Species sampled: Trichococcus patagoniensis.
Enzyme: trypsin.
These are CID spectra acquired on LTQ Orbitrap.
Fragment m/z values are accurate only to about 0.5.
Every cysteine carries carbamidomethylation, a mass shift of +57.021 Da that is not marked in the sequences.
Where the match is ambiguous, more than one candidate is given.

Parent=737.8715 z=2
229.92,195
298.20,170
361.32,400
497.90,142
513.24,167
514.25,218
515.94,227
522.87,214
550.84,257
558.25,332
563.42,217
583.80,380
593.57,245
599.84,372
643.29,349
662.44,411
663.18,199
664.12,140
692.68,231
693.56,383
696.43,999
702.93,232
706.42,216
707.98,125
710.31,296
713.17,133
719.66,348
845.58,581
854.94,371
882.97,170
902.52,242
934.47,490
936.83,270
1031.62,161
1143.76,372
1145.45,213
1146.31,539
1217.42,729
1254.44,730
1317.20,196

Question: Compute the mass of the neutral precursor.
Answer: 1473.728 Da; that is (m/z − 1.00728) times 2.

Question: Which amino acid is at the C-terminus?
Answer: That is lysine (K).

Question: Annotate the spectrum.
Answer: 558.25 [y(5)], 845.58 [y(8) +DAT], 1031.62 [y(9) +W], 1146.31 [y(10) +D], 1217.42 [y(11) +A], 713.17 [y(7)-NH3], 229.92 [a(2)]

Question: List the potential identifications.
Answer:
* AWADWDATNLIAK: 0.99